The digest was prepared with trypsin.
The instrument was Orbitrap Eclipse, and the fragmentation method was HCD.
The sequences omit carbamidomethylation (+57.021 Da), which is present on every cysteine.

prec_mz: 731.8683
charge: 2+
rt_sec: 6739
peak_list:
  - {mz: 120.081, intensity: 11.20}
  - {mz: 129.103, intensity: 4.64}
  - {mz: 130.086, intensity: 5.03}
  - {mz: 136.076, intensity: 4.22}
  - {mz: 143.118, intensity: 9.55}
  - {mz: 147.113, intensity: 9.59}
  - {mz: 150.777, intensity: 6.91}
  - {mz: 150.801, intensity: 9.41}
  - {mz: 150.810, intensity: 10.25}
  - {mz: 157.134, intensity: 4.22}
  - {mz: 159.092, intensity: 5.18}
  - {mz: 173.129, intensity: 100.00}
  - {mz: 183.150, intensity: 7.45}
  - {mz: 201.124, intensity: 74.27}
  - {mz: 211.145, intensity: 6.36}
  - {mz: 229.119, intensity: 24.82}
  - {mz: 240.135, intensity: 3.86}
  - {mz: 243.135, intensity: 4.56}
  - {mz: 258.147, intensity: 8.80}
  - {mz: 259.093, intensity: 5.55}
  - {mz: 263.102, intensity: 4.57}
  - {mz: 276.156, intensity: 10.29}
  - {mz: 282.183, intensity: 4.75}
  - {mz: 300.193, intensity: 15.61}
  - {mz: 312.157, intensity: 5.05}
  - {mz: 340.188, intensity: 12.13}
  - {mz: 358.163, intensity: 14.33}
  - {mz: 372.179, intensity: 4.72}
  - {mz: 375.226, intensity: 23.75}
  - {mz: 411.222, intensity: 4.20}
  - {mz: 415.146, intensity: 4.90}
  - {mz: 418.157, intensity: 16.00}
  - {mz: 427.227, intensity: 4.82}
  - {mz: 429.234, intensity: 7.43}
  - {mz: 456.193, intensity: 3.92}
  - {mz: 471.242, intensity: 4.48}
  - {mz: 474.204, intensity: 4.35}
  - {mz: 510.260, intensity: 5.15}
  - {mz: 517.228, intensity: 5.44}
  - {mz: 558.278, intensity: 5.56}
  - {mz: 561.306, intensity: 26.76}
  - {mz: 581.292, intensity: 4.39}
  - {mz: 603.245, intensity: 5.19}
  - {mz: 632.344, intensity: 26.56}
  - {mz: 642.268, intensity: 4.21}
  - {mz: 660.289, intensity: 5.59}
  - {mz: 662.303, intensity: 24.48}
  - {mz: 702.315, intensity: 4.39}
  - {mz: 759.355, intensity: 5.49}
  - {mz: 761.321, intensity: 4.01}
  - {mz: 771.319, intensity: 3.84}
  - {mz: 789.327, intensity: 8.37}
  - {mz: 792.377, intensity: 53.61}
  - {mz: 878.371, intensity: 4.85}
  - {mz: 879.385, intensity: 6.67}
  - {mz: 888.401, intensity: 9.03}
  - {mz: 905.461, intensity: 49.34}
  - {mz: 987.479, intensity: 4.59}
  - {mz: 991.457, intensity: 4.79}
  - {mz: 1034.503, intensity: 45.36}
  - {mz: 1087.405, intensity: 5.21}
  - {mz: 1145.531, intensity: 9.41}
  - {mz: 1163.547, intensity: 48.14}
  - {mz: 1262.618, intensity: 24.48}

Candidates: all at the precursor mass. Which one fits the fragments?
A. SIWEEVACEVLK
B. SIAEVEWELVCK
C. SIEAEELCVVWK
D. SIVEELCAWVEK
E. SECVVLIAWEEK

SIVEELCAWVEK, choice D. Ion types: b and y; matched: 3 for A, 3 for B, 3 for C, 14 for D and 3 for E.

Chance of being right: 99%
Ions assigned: y1-H2O = 129.103, y1-NH3 = 130.086, y1 = 147.113, Imm-W = 159.092, a2 = 173.129, b2 = 201.124, internal-VE = 229.119, internal-EL = 243.135, y2-H2O = 258.147, internal-EE = 259.093, y2 = 276.156, b3-H2O = 282.183, b3 = 300.193, internal-VEE = 358.163, internal-EEL = 372.179, y3 = 375.226, b4-H2O = 411.222, internal-CAW = 418.157, b4 = 429.234, internal-ELCA = 474.204, internal-CAWV = 517.228, b5 = 558.278, y4 = 561.306, y5 = 632.344, y6 = 792.377, y7 = 905.461, y8 = 1034.503, y9-H2O = 1145.531, y9 = 1163.547, y10 = 1262.618